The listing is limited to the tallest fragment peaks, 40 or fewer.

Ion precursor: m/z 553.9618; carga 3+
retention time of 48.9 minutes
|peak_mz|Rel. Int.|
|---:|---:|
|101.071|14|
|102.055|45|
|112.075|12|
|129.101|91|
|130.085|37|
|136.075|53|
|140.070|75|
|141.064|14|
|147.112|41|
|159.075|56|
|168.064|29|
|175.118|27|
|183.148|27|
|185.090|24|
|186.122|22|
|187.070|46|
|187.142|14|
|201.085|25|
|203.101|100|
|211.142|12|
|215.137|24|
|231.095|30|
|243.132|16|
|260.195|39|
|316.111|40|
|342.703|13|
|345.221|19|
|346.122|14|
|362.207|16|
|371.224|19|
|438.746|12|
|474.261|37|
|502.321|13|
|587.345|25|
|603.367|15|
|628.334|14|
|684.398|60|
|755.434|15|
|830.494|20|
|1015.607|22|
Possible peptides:
- TEDAEVGKNLTLELK: 0.99
Molecular formula: C71H122N18O27
Theoretical neutral mass: 1658.8727 Da
Error: -5.5 ppm
Share of listed intensity explained: 43%
Backbone bonds with an ion: 8 of 14
From protein: Small ribosomal subunit protein uS8 (rpsH, P49399)
Position in protein: 51-65
Organism: Streptomyces coelicolor
Neutral mass: 1658.864 Da
Order taken from the database: T1-E2, A4-V6, G7-K8, N9-L10, L12-E13
Fragment assignments: 203.101 is a_2, 129.101 is y_1-18, 102.055 is immonium E, 147.112 is y_1, 316.111 is int(EDA), 260.195 is y_2, 130.085 is y_1-17, 231.095 is b_2, 1015.607 is y_9, 830.494 is y_7, 371.224 is y_3-18, 603.367 is y_5, 346.122 is b_3, 502.321 is y_4
Likely also present: IDRDKLYAPLEAVR, 3+, precursor 553.64. Ions: 175.118 is y_1, 345.221 is y_3, 474.261 is y_4, 587.345 is y_5, 628.334 is b_5, 684.398 is y_6, 755.434 is y_7

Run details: Species: Streptomyces coelicolor A3(2). The sample: strain: A3(2); material: 70S ribosome fraction; genotype: wild type; treatment: untreated. Proteolytic enzyme: trypsin. Acquisition: HCD on Q Exactive.